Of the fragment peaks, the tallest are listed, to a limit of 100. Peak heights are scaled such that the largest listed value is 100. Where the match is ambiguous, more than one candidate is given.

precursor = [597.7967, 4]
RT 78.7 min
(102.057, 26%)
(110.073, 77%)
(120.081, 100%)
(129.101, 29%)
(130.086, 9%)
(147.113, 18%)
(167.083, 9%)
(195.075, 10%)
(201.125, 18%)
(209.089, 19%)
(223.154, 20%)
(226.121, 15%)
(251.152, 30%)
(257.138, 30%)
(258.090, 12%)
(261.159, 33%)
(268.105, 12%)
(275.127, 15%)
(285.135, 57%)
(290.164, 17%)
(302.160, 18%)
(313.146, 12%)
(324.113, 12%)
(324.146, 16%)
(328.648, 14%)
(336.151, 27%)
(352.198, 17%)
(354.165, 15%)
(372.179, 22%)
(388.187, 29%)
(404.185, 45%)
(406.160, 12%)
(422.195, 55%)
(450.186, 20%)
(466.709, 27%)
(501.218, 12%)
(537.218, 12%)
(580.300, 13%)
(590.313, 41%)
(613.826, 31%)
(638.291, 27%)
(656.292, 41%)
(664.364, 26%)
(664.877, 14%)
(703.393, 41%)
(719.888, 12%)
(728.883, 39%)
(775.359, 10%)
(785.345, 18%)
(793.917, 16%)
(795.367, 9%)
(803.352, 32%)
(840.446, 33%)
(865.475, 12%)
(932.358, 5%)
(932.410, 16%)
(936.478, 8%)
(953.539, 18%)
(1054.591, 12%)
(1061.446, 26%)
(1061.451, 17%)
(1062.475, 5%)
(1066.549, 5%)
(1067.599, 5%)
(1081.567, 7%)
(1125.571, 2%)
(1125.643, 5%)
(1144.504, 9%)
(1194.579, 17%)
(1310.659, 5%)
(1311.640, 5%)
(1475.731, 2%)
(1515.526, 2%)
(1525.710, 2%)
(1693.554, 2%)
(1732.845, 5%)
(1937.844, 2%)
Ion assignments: y1 147.113, y2 261.159, y5 590.313, y6 703.393, y6++ 352.198, y7 840.446, y8 953.539, y9 1054.591, y10 1125.643, y12++ 664.364, y13++ 728.883, y15 1732.845, b2 285.135, b3 422.195, b5 656.292, b5++ 328.648, b6 803.352, b7 932.410, b7++ 466.709, b8 1061.446, y1-H2O 129.101, y1-NH3 130.086, y13-H2O++ 719.888, b3-H2O 404.185, b5-H2O 638.291, b6-H2O 785.345, b9-H2O 1144.504, a2 257.138, precursor++ 1194.579, internal-IH-CO 223.154, internal-IH 251.152, internal-FEE 406.160, imm. H 110.073, imm. F 120.081
Proposed sequence: FHHFSFEETTATIHLSLENK
Est. probability: 99%
Lower-ranked matches: n/a
Mass error: +1.3 ppm
Share of listed intensity explained: 65%
Cleavages seen: 14 of 19
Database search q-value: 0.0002
Measured neutral mass: 2387.158 Da
Order taken from the database: F1-H2, F4-S5, S16-E18

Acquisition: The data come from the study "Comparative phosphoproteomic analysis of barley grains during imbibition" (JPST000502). The digesting enzyme was trypsin. Instrument | TripleTOF 5600.